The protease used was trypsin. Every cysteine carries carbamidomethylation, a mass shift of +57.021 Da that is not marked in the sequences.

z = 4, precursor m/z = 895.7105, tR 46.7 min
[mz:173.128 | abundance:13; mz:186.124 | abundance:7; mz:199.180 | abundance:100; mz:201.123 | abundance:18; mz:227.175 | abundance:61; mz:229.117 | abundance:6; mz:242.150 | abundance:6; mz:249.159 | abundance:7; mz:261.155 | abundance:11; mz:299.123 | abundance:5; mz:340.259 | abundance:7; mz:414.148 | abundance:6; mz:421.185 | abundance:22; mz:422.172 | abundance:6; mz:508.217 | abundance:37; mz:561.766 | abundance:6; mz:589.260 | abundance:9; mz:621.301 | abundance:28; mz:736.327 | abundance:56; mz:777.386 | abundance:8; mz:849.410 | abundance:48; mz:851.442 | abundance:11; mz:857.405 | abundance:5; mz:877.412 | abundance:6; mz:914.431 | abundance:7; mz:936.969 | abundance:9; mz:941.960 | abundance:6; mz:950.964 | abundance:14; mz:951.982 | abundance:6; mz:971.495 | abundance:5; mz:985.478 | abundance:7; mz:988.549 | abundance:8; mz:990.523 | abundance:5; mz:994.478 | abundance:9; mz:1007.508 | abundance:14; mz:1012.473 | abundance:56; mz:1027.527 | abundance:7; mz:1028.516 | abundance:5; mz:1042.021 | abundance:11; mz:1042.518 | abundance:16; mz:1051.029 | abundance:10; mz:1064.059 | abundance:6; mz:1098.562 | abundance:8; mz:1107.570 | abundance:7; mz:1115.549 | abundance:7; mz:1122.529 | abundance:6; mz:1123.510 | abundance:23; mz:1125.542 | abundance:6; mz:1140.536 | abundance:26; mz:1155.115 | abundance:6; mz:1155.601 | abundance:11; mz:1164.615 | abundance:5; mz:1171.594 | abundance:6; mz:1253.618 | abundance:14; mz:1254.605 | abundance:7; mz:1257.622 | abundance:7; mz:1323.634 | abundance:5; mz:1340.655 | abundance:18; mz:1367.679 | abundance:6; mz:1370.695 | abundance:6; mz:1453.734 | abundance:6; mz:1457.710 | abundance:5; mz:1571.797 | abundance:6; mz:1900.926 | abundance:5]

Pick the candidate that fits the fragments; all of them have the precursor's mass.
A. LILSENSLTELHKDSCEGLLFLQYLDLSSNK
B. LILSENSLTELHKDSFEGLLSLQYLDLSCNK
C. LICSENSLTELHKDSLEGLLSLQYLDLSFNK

B = LILSENSLTELHKDSFEGLLSLQYLDLSCNK.

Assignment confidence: 99%
Marked peaks:
173.128: internal LS-CO
199.180: a2+
201.123: internal LS
227.175: b2+
229.117: internal LD
242.150: internal LQ
261.155: y2+
340.259: b3+
421.185: y3+
508.217: y4+
561.766: y9-H2O++
621.301: y5+
736.327: y6+
849.410: y7+
941.960: y16-NH3++
985.478: y17-NH3++
1007.508: b18++
1012.473: y8+
1064.059: b19++
1115.549: y19++
1122.529: y9-H2O+
1123.510: y9-NH3+
1140.536: y9+
1155.601: b21-NH3++
1253.618: y10+
1340.655: y11+
1453.734: y12+
1571.797: b28-NH3++